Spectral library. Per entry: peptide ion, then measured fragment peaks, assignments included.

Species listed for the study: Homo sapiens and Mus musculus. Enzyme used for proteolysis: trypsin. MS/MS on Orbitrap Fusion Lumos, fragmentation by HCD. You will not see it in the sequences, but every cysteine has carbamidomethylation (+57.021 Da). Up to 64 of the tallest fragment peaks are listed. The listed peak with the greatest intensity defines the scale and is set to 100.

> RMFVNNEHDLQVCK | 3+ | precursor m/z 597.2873
147.113 22 y1
178.053 35
178.275 16
187.144 16
210.025 10
215.139 17
282.083 8
289.133 12 y2-18
295.115 11
307.143 48 y2
311.215 7
325.162 7
394.692 7
395.193 7
406.212 11 y3
435.218 10 b3
444.248 10
448.253 71
448.504 96
450.224 26 y7(2+)
460.713 8
489.763 11
500.743 7
514.741 23 b8(2+)
524.288 8
524.940 18
534.283 14 b4
544.778 7
545.302 12
562.631 100
563.740 11 b9-17(2+)
572.253 61 b9(2+)
577.324 7
583.662 8
591.282 10 precursor-18(3+)
591.612 40 precursor-17(3+)
591.661 28
626.989 13
628.794 48 b10(2+)
637.308 22
637.869 18
647.354 17 y5
648.328 16 b5
678.828 18
684.313 15 b11-17(2+)
692.824 93 b11(2+)
703.697 8
728.359 8
733.848 8 b12-17(2+)
735.370 14
736.372 21
742.358 23 b12(2+)
762.375 56 b6
770.391 7
789.381 7
848.405 7
863.422 18 a7
864.428 21
891.413 51 b7
899.437 27 y7
977.513 20
978.516 34
1028.474 8 b8
1079.563 21
Certainty: firm, 99%

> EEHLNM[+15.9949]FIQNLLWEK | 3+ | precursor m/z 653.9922
143.118 37
147.113 28 y1
147.996 26
148.006 16
171.113 35
178.053 22
178.275 25
197.128 28
200.103 21
214.155 20
215.139 15
225.123 15
242.150 34
261.156 22
298.176 24
299.172 49
356.193 14 internal IQN
376.656 19 b6-18(2+)
385.661 26 b6(2+)
445.198 44
459.196 16 b7(2+)
462.235 51 y3
575.319 35 y4
607.071 29
607.322 35
623.278 14 b5
630.334 22
648.365 20
686.687 13
688.407 21 y5
692.027 46
728.709 17
729.040 58
734.714 70
749.932 24
752.306 17 b6-18
770.314 69 b6
772.408 71
773.389 15
791.091 16
802.447 53 y6
809.092 21
809.420 44
815.095 25
838.774 27
858.992 17
859.491 29
889.386 15 a7
899.371 17 b7-18
907.465 17
912.493 17 y7-18
913.480 65 y7-17
917.383 93 b7
930.504 100 y7
944.997 19
971.497 21
980.515 17
1028.529 17
1029.020 26
1030.466 24 b8
1037.537 33
1043.586 16 y8
1093.053 14
1101.569 24
Certainty: firm, 99%

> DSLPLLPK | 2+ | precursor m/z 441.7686
143.082 7
147.113 9 y1
147.973 1
147.982 3
147.991 4
148.001 6
148.010 3
148.019 2
148.028 1
148.036 1
156.077 4
157.061 2
173.129 5 internal SL-28
175.071 21 a2
178.053 2
178.271 1
178.281 7
183.112 1 internal SL-18
183.149 11 internal LP-28
184.072 1
185.056 7 b2-18
191.085 5
201.123 3 internal SL
203.066 17 b2
211.108 1
211.144 24 internal LP
219.149 2
226.155 12 y2-18
228.135 2
244.093 1
244.166 76 y2
247.144 1
260.197 1
267.148 1
270.145 7
284.197 26 y5(2+)
288.156 1 a3
290.668 4
294.181 1
298.140 15 b3-18
316.150 1 b3
324.228 25 internal LPL
339.241 1 y3-18
340.738 2 y6(2+)
343.161 1
347.228 1
357.250 18 y3
387.204 2
395.195 1 b4-18
405.216 1
409.318 2
413.203 1 b4
413.306 3
421.281 2 internal PLLP
437.312 3 internal LPLL
460.311 1
470.334 7 y4
524.286 1
567.386 100 y5
567.439 2
609.319 1
664.403 10
680.470 12 y6
757.873 1
Certainty: firm, 99%